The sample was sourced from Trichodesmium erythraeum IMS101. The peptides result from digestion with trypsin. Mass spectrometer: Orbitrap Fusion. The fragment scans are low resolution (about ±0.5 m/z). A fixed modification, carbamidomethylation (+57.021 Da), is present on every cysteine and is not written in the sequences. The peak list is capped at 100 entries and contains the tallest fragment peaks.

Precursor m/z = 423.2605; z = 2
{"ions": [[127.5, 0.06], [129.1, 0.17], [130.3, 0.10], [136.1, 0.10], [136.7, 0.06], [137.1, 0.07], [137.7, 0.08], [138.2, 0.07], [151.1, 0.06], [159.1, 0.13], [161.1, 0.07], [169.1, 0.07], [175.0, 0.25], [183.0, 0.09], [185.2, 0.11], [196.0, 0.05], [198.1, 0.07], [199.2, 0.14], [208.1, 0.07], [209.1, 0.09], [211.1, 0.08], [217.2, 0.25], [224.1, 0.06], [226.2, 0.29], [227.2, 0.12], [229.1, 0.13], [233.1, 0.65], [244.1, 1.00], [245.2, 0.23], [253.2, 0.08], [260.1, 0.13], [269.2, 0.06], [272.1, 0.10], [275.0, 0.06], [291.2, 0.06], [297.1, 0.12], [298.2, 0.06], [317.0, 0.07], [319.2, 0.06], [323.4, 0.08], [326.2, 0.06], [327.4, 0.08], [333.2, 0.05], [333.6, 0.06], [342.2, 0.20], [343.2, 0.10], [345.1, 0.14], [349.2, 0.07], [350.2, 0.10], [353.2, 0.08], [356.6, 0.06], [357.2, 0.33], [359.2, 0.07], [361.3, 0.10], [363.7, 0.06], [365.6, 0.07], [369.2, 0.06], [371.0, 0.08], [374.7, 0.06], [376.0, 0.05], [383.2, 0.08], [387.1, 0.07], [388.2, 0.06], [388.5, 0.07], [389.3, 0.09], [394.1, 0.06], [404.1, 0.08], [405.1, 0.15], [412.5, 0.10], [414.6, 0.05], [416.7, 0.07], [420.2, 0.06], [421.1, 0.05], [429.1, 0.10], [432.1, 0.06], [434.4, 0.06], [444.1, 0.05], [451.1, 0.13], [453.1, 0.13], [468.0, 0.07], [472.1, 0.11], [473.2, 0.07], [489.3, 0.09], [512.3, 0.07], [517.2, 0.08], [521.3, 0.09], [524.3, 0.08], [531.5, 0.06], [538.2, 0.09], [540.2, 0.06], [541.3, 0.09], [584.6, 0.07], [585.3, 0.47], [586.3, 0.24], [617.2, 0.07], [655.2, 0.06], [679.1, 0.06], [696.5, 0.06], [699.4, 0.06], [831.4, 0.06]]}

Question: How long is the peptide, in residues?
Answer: Its length is 7 residues.

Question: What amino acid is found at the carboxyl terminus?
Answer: Lysine, symbol K.

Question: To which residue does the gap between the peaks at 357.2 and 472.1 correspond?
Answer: A difference of 114.9 is observed; it matches aspartate (D), residue mass 115.0.

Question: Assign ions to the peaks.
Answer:
- 244.1: y2 +PK
- 357.2: y3 +L
- 472.1: y4 +D
- 585.3: y5 +L
- 489.3: b4
- 699.4: b6 +LP
- 129.1: y1-H2O
- 226.2: y2-H2O
- 233.1: a2

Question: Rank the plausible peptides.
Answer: FILDLPK 99%

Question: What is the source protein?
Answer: Uncharacterized protein (Tery_3475, Q10YV9), residues 148 to 154.